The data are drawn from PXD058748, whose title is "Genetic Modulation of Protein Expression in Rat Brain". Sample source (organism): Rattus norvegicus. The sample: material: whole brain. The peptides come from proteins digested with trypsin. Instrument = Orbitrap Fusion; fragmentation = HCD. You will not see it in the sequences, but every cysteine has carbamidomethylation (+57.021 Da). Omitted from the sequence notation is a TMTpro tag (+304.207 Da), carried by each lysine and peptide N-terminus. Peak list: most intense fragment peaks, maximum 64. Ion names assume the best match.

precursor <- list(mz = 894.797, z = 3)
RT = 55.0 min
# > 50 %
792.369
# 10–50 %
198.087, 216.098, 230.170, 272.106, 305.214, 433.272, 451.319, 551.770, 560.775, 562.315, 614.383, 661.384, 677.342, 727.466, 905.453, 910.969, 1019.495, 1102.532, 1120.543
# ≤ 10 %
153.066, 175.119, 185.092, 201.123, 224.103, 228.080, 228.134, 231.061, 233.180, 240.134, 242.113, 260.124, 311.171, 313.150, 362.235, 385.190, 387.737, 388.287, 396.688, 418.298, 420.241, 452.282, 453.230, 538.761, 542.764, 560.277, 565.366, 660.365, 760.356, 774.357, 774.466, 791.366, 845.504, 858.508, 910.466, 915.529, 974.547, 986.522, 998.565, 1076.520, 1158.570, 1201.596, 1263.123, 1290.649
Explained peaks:
b5 792.369
y1 451.319
y2 614.383
b6 905.453
y3 727.466
b3 562.315
b4 677.342
internal-NT-H2O 198.087
b8-H2O 1102.532
b2 433.272
b7 1019.495
tag ion 305.214
internal-NT 216.098
b8 1120.543
y5 915.529
b1 362.235
y4 858.508
y6-H2O 998.565
b10 1290.649
b5-H2O 774.357
internal-TV 201.123
internal-LN 228.134
internal-DD 231.061
b9-H2O 1201.596
Candidate sequences:
1) GAEDDLNTVAAGTM[+15.9949]TGMLYK (0.90)
Elemental formula: C102[13C]14H190N24[15N]4O39S2
Theoretical neutral mass: 2681.3537 Da
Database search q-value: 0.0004